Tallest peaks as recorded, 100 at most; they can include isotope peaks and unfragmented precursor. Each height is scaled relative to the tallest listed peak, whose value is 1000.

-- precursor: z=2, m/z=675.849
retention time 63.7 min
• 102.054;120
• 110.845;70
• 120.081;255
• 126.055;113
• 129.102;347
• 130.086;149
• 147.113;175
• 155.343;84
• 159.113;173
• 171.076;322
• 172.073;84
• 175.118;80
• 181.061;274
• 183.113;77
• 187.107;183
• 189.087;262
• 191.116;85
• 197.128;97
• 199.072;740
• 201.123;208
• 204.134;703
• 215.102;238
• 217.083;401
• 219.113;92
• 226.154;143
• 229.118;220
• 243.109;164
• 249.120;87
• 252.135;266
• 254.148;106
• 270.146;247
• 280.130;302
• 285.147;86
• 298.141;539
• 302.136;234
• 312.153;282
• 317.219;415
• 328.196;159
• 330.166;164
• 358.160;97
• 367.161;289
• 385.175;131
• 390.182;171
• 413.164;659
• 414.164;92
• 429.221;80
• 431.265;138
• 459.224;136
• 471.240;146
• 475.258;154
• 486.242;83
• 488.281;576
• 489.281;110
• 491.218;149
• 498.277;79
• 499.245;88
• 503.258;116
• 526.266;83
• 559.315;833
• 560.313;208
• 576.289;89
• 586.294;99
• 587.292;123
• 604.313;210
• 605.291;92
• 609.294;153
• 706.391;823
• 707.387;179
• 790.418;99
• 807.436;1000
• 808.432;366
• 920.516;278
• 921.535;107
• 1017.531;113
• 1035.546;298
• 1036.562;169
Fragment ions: {"807.436": "y8", "559.315": "y6", "706.391": "y7", "199.072": "b2-H2O", "204.134": "y2", "413.164": "b4-H2O", "488.281": "y5", "298.141": "b3-H2O", "317.219": "y3", "217.083": "b2", "129.102": "y1-H2O", "1035.546": "y10", "312.153": "internal DLT-H2O", "920.516": "y9", "189.087": "a2", "120.081": "immonium F", "215.102": "internal VD", "302.136": "internal SVD", "229.118": "internal DL", "560.313": "y6 isotope", "201.123": "internal DL-CO", "187.107": "y2-NH3", "147.113": "y1", "330.166": "internal DLT", "243.109": "internal AGN", "130.086": "y1-NH3", "431.265": "y4", "102.054": "a1", "1017.531": "y10-H2O", "489.281": "y5 isotope", "790.418": "y8-NH3", "219.113": "internal FA", "414.164": "b4-H2O isotope", "191.116": "internal FA-CO", "172.073": "internal GN"}
Rank 1: ESVDLTFAGNIGK, 0.99
PTMs: none | Monoisotopic mass: 1349.6827 Da | Matched intensity: 65% | Protein: Capsular polysaccharide biosynthesis protein Cps4F (cps4F, A0A0H2UNL7) | Position in protein: 219-231 | Measured neutral mass: 1349.683 Da

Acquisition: Species: Streptococcus pneumoniae TIGR4. Recorded for this sample: strain: TIGR4; material: purified 70S ribosome; genotype: wild type; extract: in-gel trypsin digest, three gel slices. enzyme=trypsin. The mass spectrometer used for acquisition was Q Exactive HF.